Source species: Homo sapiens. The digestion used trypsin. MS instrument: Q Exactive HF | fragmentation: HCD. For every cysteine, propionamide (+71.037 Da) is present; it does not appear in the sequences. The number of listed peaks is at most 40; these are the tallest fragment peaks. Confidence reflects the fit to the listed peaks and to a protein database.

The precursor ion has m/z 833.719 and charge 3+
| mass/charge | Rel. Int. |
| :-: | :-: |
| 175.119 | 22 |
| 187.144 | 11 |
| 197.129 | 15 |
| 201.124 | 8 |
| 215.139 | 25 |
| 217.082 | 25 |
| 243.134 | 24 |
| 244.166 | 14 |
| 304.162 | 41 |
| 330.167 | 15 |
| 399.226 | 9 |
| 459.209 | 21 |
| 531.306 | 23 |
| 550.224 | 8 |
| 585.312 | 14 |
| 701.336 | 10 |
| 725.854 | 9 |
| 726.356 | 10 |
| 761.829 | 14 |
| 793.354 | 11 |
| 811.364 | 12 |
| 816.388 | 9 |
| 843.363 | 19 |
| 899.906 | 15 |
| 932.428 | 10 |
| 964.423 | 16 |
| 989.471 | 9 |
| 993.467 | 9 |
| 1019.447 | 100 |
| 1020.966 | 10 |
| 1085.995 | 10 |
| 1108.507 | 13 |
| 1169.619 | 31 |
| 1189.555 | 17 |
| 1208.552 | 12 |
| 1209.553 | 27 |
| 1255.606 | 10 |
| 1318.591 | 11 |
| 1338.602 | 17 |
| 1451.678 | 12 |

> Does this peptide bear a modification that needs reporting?
Yes, it is modified: oxidation on M10.

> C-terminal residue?
That is arginine (R).

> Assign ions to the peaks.
ion	m/z
y(1)	175.119
internal IE-CO	215.139
b(2)	217.082
internal IE	243.134
y(2)	304.162
b(3)	330.167
b(4)	459.209
y(4)	550.224
b(6)	701.336
y(13)++	761.829
y(6)	793.354
y(14)-CH4SO++	811.364
y(14)++	843.363
y(15)++	899.906
y(16)-CH4SO++	932.428
y(16)++	964.423
y(8)	1019.447
y(17)++	1020.966
y(10)	1189.555
y(11)	1318.591

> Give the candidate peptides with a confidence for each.
1) TDIELEIYGM(+15.99)EGIPEKDMDER, 0.99

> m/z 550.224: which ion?
Peak m/z 550.224 -> y(4): the last 4 residues (MDER), charge 1+.

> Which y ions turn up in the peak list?
y1, y2, y4, y6, y8, y10, y11, y13, y14, y15, y16 and y17.